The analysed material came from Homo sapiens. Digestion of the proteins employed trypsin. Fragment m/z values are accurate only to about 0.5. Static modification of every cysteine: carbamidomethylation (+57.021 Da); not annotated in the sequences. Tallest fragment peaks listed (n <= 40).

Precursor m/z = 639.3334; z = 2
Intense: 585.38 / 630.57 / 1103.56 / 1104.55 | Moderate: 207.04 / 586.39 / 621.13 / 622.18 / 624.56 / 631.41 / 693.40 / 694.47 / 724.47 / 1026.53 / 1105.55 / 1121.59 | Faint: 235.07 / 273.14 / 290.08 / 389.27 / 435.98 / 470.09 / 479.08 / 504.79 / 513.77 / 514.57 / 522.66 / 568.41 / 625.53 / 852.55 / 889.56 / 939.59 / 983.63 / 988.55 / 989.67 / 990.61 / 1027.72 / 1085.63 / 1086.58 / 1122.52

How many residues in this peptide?
It contains 11 residues.

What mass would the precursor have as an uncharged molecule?
Take the m/z, subtract 1.00728, multiply what remains by 2, and you get 1276.652 Da.

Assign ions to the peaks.
a_2 = 207.04, b_2 = 235.07, y_2-NH3 = 273.14, y_2 = 290.08, y_3 = 389.27, y_5-NH3 = 568.41, y_5 = 585.38, y_5 M+1 = 586.39, p-H2O^2 = 630.57, b_6 = 693.40, b_6 M+1 = 694.47, y_6-NH3 = 724.47, y_7-NH3 = 852.55, b_8 = 889.56, y_8-NH3 = 939.59, b_9 = 988.55, b_9 M+1 = 989.67, y_9-NH3 = 1026.53, y_9-NH3 M+1 = 1027.72, b_10-H2O = 1085.63, b_10-NH3 = 1086.58, b_10 = 1103.56, b_10 M+1 = 1104.55

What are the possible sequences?
SFSSQRPVVDR 99%

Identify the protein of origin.
Protein PRRC2B (PRRC2B, Q5JSZ5), residues 1420 to 1430.

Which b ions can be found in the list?
b2, b6, b8, b9 and b10.

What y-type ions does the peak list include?
y2, y3 and y5.